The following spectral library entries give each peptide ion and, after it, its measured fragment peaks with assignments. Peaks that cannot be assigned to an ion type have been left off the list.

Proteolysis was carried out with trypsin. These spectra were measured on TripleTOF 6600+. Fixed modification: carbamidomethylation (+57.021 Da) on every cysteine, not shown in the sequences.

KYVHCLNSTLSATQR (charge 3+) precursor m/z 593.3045
404.23 31 y3
458.23 25 b7²⁺
475.26 44 y4
528.29 25 b4
543.76 44 b9-NH3²⁺
552.27 31 b9²⁺
562.29 100 y5
600.30 19 b10-NH3²⁺
675.38 51 y6
694.34 13 y12²⁺
801.41 13 b6
977.49 31 y9
1086.51 13 b9-NH3
1090.58 13 y10
1103.53 25 b9
1285.63 13 b11-H2O
Posterior probability: 99%